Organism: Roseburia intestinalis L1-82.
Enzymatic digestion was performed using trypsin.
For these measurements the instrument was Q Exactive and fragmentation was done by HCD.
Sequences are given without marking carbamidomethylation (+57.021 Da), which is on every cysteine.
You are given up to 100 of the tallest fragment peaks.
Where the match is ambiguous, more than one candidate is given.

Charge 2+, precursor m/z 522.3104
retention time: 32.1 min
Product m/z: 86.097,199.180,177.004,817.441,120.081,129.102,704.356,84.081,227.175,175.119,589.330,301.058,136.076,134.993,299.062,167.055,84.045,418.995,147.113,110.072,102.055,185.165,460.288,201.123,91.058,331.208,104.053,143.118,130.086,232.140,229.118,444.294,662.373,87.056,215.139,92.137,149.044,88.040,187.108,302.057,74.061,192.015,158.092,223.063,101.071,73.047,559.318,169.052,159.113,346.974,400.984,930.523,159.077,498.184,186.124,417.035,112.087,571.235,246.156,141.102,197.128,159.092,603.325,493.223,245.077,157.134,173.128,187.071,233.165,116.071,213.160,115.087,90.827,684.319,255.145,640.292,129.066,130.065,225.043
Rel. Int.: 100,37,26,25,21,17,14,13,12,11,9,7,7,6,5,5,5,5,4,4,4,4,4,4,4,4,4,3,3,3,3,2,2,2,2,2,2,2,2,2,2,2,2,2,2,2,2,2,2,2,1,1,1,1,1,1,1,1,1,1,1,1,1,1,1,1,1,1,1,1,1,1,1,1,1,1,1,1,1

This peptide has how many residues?
9 amino acid residues.

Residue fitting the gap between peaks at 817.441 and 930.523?
The separation is 113.082, consistent with leucine or isoleucine (L/I) at residue mass 113.084.

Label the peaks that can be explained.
{"y1": 175.119, "y2": 246.156, "y4": 460.288, "y5": 589.330, "y6": 704.356, "y7": 817.441, "y8": 930.523, "b2": 227.175, "y1-17": 158.092, "a2": 199.180, "TL-18 internal": 197.128, "ID-28 internal": 201.123, "TL internal": 215.139, "ID internal": 229.118, "DE internal": 245.077, "imm. T": 74.061, "imm. E-18": 84.045, "imm. L/I": 86.097, "imm. D": 88.040, "imm. E": 102.055, "imm. R-17": 112.087}

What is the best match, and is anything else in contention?
1. LIIDETLAR, near certain, 99%

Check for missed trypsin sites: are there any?
Zero missed sites.

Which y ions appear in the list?
y1, y2, y4, y5, y6, y7 and y8.

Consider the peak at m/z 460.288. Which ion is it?
That peak, m/z 460.288, is y4: the last 4 residues (TLAR), charge 1+.